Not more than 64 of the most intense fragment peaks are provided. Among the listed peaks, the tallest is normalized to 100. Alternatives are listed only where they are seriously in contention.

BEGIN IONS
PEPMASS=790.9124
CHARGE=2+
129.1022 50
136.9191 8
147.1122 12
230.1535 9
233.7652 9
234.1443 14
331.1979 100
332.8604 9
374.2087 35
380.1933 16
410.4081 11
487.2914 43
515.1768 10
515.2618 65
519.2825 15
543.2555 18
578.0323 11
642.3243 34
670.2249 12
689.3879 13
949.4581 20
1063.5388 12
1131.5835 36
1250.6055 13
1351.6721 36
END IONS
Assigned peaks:
mz,ion
331.1979,y3
129.1022,y1-H2O
1131.5835,y11
1351.6721,y13
949.4581,b9
519.2825,y5
234.1443,y2
1250.6055,b12
689.3879,y7
147.1122,y1
230.1535,b2
Best candidate: KTGYEEALGISTPSK
Confidence: near certain, 99%
Other contenders: -
Modified residues: none
Elemental formula: C69H113N17O25
Calculated monoisotopic mass: 1579.8094 Da
Error: +0.6 ppm
Share of listed intensity explained: 52%
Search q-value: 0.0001

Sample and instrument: Organisms in this study: Spodoptera frugiperda and Trichoplusia ni. Experimental condition: strain: High Five; material: cells; extract: tryptic peptides, high pH reversed-phase prefractionated; method: MaxQuant Andromeda peak list, HCD FTMS. enzyme=trypsin. Fragment m/z values are singly charged equivalents where a charge could be assigned, and as recorded otherwise.